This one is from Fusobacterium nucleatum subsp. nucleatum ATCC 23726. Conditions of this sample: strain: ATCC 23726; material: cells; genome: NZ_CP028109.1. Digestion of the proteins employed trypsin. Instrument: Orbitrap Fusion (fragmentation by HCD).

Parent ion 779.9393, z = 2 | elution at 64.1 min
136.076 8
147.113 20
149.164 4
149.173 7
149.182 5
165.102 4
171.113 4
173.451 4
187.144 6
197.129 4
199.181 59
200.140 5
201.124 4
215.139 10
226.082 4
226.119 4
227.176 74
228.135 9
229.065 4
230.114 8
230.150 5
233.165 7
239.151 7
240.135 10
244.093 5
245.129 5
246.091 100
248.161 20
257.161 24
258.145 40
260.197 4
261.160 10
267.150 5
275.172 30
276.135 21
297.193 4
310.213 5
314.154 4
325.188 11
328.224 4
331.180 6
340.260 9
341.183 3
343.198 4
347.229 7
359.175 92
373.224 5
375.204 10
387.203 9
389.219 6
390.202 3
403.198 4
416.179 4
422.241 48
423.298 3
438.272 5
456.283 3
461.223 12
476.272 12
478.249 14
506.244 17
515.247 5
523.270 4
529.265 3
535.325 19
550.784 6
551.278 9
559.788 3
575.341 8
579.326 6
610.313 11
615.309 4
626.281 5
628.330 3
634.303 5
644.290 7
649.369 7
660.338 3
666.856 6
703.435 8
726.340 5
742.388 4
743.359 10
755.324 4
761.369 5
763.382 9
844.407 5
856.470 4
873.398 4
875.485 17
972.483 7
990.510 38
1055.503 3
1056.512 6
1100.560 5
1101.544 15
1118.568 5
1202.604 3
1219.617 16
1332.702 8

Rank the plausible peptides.
* ILLTQN(deam)GDKVEVTK [high]

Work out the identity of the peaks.
147.11 y(1)+, 199.18 a(2)+, 227.18 b(2)+, 230.15 y(2)-H2O+, 248.16 y(2)+, 310.21 internal LLT-H2O, 325.19 internal LTQ-H2O, 328.22 internal LLT, 340.26 b(3)+, 343.20 internal LTQ, 347.23 y(3)+, 416.18 internal N(deam)GDK, 423.30 b(4)-H2O+, 456.28 internal LLTQ, 476.27 y(4)+, 550.78 y(10)-H2O++, 551.28 y(10)-NH3++, 559.79 y(10)++, 575.34 y(5)+, 610.31 y(11)++, 666.86 y(12)++, 703.44 y(6)+, 875.49 y(8)+, 990.51 y(9)+, 1100.56 y(10)-H2O+, 1101.54 y(10)-NH3+, 1118.57 y(10)+, 1219.62 y(11)+, 1332.70 y(12)+